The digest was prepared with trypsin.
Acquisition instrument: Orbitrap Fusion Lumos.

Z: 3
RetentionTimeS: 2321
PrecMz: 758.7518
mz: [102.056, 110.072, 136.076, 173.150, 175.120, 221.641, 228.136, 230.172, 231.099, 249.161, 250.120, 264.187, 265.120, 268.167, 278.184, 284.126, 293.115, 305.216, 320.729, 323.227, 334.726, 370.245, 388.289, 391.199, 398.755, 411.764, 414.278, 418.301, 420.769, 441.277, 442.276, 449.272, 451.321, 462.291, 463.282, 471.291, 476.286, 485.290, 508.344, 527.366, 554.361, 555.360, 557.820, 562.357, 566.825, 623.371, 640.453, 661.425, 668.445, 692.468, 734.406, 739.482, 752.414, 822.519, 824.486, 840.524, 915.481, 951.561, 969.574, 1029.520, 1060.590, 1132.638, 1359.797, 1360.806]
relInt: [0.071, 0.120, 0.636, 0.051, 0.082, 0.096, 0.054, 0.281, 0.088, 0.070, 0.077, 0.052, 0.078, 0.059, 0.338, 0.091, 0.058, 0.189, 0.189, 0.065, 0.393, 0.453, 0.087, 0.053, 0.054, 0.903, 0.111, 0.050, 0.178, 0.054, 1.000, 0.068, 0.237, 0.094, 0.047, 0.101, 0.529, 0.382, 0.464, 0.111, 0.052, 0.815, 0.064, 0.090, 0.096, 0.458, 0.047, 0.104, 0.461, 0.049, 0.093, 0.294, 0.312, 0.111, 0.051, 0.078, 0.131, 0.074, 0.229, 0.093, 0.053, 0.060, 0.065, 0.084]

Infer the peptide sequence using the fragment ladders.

The neutral mass of the precursor (m/z 758.7518, 3+) is 2273.234 Da.

y ions: C-terminus first, starting mass water plus a proton (19.018):
y1 451.321: +432.303 = K(+304.21)
y2 508.344: +57.023 = G
y3 623.371: +115.027 = D
y4 752.414: +129.043 = E
y5 915.481: +163.067 = Y
y6 1029.520: +114.039 = N
Last y ion to MH+: 1244.72 = a gap (residues unknown)

Stepping through the b ions from the N-terminus, beginning from a proton (1.007):
b1 442.276: +441.269 = H with the terminal +304.21
b2 555.360: +113.084 = L/I
b3 668.445: +113.085 = L/I
b4 739.482: +71.037 = A
b5 840.524: +101.042 = T
b6 969.574: +129.050 = E
b7 1132.638: +163.064 = Y

Across the two ladders, b 1132.638 to the complement of y 1029.520: 113.09 = L/I

The sequence assigned to this spectrum is (tmtpro)-HIIATEYLNYEDGK(tmtpro), and its computed mass is 2273.219 Da. The steps do not tell L from I, so the letters chosen there are not shown by the ladders.

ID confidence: 99%
Marked peaks:
imm. E 102.056
imm. H 110.072
imm. Y 136.076
b1^2 221.641
int LN 228.136
int TE 231.099
int EY-CO 265.120
b2^2 278.184
int EY 293.115
intact tag 305.216
b3^2 334.726
b4^2 370.245
int YLN 391.199
b5-H2O^2 411.764
a1 414.278
b5^2 420.769
b1 442.276
y1 451.321
b6-H2O^2 476.286
b6^2 485.290
y2 508.344
a2 527.366
b2 555.360
b7-H2O^2 557.820
b7^2 566.825
y3 623.371
a3 640.453
b3 668.445
y4-H2O 734.406
b4 739.482
y4 752.414
b5-H2O 822.519
b5 840.524
y5 915.481
b6-H2O 951.561
b6 969.574
y6 1029.520
b7 1132.638
Further peaks fit a co-eluting peptide: (tmtpro)-GSLVYAGIK(tmtpro)/2 at m/z 758.48, with b2 449.272, b3 562.357, b4 661.425, y4 692.468, b5 824.486